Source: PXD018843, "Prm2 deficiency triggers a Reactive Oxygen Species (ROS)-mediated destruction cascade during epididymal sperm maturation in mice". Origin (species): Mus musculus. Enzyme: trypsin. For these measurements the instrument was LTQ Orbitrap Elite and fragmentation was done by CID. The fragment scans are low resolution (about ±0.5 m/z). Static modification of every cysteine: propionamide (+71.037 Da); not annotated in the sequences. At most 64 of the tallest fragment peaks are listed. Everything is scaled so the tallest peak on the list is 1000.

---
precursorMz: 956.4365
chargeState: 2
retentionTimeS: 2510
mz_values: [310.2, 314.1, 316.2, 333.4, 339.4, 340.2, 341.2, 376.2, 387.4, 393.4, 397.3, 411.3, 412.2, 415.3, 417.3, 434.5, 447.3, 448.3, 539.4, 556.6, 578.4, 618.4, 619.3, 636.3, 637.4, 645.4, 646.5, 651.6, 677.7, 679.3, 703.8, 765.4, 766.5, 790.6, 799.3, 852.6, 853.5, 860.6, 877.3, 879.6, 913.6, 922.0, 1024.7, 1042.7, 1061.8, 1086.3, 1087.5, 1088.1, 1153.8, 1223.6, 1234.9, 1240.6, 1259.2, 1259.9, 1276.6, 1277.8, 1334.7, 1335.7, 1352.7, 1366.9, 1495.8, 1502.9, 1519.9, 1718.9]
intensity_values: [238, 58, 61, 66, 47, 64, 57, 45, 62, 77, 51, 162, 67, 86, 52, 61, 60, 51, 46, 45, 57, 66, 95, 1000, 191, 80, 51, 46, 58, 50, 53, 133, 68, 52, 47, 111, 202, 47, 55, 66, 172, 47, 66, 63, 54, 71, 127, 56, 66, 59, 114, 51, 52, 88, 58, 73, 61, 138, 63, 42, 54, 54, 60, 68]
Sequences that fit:
- TALEYTFSM(ox)SEPQTYK [confident]
PTMs: oxidation on M9
Molecular formula: C85H126N18O30S
Precursor error: -1.2 ppm
Intensity explained: 47%
Bonds covered: 10 of 15
Species: Mus musculus
Measured neutral mass: 1910.858 Da
Fragment annotation: {"310.2": "y2", "411.3": "y3", "539.4": "y4", "636.3": "y5", "765.4": "y6", "852.6": "y7", "1334.7": "y11", "415.3": "b4", "578.4": "b5", "679.3": "b6", "913.6": "b8", "1276.6": "b11", "393.4": "y3-H2O", "618.4": "y5-H2O", "619.3": "y5-NH3", "397.3": "b4-H2O", "637.4": "y5+i", "766.5": "y6+i"}